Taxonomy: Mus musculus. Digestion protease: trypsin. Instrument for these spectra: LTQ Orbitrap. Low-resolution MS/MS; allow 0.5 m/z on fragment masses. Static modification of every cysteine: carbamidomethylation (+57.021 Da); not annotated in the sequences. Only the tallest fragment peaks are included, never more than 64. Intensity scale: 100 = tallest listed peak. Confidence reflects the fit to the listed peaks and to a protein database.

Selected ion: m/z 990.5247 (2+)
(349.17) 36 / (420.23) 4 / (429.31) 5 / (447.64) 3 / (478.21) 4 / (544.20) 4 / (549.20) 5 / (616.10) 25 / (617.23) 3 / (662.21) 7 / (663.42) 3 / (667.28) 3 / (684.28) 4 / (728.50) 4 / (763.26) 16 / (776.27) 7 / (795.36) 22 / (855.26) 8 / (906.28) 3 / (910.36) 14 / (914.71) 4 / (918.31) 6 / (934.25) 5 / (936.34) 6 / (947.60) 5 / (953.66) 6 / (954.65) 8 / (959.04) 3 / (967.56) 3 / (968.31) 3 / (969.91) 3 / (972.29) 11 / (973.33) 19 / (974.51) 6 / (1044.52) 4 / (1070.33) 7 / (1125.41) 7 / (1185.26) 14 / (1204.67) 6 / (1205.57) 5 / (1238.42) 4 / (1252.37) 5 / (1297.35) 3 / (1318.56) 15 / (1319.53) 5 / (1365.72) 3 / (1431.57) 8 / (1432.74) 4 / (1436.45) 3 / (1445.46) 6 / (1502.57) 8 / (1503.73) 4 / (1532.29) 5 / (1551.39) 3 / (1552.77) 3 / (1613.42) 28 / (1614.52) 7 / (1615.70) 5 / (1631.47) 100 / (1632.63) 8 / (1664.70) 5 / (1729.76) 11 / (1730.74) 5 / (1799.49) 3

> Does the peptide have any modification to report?
Yes, this peptide carries a heavy SILAC label on K17.

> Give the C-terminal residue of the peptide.
The residue is lysine (K).

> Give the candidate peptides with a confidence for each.
IHNLALNCSTQLADLYK[Label:13C(6)] (prob. 99%)

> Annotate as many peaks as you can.
544.20	y4
1044.52	y9
1318.56	y11
1431.57	y12
1502.57	y13
1729.76	y15
478.21	b4
549.20	b5
662.21	b6
776.27	b7
936.34	b8
1252.37	b11
1436.45	b13
1664.70	b15
918.31	b8-18
1319.53	y11 13C
1432.74	y12 13C
1503.73	y13 13C
1730.74	y15 13C